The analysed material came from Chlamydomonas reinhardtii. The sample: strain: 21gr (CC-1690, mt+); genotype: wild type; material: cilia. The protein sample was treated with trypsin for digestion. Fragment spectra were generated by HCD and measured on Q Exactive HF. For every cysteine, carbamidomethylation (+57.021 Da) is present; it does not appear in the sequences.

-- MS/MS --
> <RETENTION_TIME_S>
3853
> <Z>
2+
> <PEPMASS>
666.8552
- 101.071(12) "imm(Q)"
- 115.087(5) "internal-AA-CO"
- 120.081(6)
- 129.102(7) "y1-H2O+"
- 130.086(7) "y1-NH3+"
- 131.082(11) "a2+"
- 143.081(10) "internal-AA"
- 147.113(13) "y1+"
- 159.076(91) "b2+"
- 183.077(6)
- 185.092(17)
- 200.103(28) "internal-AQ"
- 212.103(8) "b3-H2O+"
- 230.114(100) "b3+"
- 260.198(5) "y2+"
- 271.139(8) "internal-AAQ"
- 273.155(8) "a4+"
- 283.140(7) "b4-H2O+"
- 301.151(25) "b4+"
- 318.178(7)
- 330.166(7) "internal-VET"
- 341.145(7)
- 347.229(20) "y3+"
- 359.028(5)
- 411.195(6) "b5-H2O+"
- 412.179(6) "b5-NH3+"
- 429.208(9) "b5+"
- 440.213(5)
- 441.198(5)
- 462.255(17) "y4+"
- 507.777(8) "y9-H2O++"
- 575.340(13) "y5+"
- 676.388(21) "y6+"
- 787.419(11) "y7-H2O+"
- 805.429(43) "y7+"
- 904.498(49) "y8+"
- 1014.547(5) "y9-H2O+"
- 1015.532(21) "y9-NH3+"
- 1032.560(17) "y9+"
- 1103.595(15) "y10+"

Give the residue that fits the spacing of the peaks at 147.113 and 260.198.
Observed difference: 113.085. Matching residue: leucine or isoleucine (L/I). Residue mass: 113.084.

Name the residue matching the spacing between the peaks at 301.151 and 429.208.
The interval measures 128.057 and matches glutamine (Q), residue mass 128.059.

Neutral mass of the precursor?
With 1.00728 as the proton mass, (m/z − 1.00728) × 2 = 1331.696 Da.

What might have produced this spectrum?
TGAAQVETLDSLK
Estimated confidence: confident